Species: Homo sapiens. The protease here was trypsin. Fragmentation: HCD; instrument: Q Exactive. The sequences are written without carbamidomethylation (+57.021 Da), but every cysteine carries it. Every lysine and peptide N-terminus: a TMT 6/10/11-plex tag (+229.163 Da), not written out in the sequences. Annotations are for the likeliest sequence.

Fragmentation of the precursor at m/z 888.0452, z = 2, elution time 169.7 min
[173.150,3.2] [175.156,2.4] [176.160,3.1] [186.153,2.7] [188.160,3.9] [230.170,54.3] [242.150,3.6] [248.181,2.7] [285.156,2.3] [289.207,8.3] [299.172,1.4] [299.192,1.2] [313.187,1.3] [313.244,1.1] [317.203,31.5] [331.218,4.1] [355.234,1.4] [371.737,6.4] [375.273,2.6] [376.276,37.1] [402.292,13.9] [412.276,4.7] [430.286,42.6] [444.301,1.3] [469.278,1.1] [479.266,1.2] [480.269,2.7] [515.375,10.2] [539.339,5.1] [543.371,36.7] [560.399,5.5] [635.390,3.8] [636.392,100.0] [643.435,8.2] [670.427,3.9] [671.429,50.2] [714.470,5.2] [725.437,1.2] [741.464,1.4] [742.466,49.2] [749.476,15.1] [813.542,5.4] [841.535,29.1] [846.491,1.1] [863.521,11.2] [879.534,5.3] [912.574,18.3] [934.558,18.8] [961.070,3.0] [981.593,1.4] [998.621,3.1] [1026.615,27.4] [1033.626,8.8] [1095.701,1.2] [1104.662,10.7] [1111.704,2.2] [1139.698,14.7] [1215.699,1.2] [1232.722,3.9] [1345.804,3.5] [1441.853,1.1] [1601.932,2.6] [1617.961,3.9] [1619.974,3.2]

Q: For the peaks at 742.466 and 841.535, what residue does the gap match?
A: Gap 99.069: valine (V), residue mass 99.068.

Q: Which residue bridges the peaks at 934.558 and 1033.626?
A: The residue matching the gap of 99.068 is valine (V), residue mass 99.068.

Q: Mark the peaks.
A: 230.170 = tag ion, 242.150 = internal LQ, 285.156 = internal VAN, 289.207 = a1, 299.172 = internal QAV, 313.187 = internal LQA, 317.203 = b1, 355.234 = internal LLQ, 376.276 = y1, 402.292 = a2, 412.276 = b2-H2O, 430.286 = b2, 515.375 = a3, 539.339 = y2, 543.371 = b3, 636.392 = y3, 643.435 = a4, 671.429 = b4, 714.470 = a5, 725.437 = b5-NH3, 742.466 = b5, 749.476 = y4, 813.542 = a6, 841.535 = b6, 846.491 = y5-NH3, 863.521 = y5, 879.534 = prec-NH3^2, 912.574 = b7, 934.558 = y6, 998.621 = a8, 1026.615 = b8, 1033.626 = y7, 1104.662 = y8, 1111.704 = a9, 1139.698 = b9, 1215.699 = y9-NH3, 1232.722 = y9, 1345.804 = y10, 1441.853 = y11-NH3

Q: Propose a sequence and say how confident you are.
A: SLLQAVANLPYK (prob. 0.99)

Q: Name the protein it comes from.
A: Collagen alpha-1(XII) chain (COL12A1, Q99715), residues 1261 to 1272.

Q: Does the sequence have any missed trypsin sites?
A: No, none.